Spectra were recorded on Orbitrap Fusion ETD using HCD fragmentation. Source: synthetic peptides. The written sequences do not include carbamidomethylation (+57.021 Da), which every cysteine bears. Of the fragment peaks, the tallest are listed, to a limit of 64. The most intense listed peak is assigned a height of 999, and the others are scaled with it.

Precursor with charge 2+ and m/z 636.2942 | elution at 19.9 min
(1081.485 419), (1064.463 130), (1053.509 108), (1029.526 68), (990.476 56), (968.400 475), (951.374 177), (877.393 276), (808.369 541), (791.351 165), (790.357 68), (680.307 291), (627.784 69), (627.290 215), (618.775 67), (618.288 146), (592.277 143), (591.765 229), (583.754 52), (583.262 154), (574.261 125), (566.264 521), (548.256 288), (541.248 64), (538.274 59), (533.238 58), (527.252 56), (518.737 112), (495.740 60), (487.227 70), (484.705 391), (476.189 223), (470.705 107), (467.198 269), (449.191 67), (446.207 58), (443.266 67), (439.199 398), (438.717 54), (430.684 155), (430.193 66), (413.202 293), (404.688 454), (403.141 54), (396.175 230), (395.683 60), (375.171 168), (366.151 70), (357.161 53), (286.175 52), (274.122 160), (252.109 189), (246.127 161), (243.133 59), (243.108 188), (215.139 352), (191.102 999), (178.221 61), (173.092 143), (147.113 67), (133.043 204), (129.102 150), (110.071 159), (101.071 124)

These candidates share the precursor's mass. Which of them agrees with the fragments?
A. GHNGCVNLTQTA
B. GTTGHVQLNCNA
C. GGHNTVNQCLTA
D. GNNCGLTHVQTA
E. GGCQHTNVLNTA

C. Tally of matched b and y ions: 5 for A, 1 for B, 14 for C, 4 for D and 5 for E.

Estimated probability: 0.99
Assigned peaks:
101.071: imm. Q
110.071: imm. H
133.043: imm. C(cam)
173.092: y2-H2O
191.102: y2
215.139: internal LT
243.108: internal NQ
246.127: internal CL-CO
252.109: b3
274.122: internal CL
286.175: y3-H2O
357.161: internal CLT-H2O
366.151: b4
375.171: internal CLT
395.683: b8-H2O 2+
396.175: b8-NH3 2+
403.141: internal NQC
404.688: b8 2+
439.199: a5
446.207: y4-H2O
449.191: b5-H2O
467.198: b5
476.189: b9-NH3 2+
484.705: b9 2+
538.274: a6
541.248: b10 2+
548.256: b6-H2O
566.264: b6
574.261: y5-H2O
583.262: b11-NH3 2+
583.754: b11-NH3 2+ iso1
591.765: b11 2+
592.277: y5
627.290: prec-H2O 2+
627.784: prec-NH3 2+
680.307: b7
790.357: b8-H2O
791.351: b8-NH3
808.369: b8
951.374: b9-NH3
968.400: b9
1064.463: b10-NH3
1081.485: b10